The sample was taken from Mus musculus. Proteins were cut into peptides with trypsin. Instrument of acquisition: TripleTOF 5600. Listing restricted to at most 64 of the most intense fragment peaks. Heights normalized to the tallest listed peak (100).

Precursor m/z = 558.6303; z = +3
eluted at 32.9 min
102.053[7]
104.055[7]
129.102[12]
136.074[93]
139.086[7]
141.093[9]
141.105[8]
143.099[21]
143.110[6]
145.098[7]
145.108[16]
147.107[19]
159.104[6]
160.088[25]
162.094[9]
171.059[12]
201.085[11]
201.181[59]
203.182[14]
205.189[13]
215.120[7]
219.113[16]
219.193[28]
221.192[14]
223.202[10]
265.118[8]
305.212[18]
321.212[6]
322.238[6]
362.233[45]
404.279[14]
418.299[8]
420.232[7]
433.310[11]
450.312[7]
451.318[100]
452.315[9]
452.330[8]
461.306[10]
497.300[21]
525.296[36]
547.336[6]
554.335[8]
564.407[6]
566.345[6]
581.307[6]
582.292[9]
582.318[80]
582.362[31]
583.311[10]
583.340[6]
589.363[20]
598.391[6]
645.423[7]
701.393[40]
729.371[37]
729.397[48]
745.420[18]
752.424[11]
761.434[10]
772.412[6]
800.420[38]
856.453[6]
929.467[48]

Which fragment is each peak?
y1 +K(+304.21) 451.318, y2 +M 582.362, y3 +Y 745.420, b1 +(+304.21)-G 362.233, b2 +Y 525.296, b3 +G 582.318, b5 +FA 800.420, b6 +E 929.467, y1-18 433.310, y4-18 856.453, a2 497.300, internal-AE 201.085, internal-FA 219.113, immonium Y 136.074, tag ion 305.212

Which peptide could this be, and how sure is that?
  (+304.21)-GYGFAEYMK(+304.21) - 99%

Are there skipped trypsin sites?
Count: 0.